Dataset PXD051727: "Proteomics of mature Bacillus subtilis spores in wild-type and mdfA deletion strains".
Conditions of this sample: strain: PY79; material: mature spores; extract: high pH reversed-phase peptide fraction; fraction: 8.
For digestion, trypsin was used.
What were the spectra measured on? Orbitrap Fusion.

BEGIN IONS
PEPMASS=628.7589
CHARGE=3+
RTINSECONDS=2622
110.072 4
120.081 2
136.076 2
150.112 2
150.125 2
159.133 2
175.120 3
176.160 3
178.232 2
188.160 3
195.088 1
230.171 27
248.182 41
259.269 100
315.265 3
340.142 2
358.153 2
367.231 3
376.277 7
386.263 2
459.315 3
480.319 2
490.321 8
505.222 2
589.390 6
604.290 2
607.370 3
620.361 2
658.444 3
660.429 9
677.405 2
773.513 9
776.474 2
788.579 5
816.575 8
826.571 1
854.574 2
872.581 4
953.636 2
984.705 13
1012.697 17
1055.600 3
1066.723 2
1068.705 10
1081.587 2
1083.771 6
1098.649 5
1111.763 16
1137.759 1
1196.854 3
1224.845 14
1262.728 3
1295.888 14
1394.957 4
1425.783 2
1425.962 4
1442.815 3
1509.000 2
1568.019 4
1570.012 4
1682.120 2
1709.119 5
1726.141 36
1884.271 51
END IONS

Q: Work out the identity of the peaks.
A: y1 +K(tmt) at 376.28, y2 +N at 490.32, y3 +V at 589.39, y4 +A at 660.43, y5 +L at 773.51, y6 +V at 872.58, y8 +PV at 1068.71, y9 +K(tmt) at 1425.96, b2 +TK(tmt) at 459.32, b3 +K(tmt) at 816.58, b5 +PV at 1012.70, b6 +V at 1111.76, b7 +L at 1224.85, b8 +A at 1295.89, b9 +V at 1394.96, b10 +N at 1509.00, a3 at 788.58, a5 at 984.71, a6 at 1083.77, a7 at 1196.85, precursor at 1884.27, PVVLA internal at 480.32, cleaved tag at 230.17

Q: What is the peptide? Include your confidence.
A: TK(tmt)K(tmt)PVVLAVNK(tmt)
Certainty: very strong, 99%

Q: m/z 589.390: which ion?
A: You are looking at y3 at m/z 589.390, which corresponds to the last 3 residues (VNK), charge 1+.

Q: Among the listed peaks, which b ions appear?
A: b2, b3, b5, b6, b7, b8, b9 and b10.

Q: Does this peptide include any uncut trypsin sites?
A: Missed cleavages: 1; C-terminal to K2.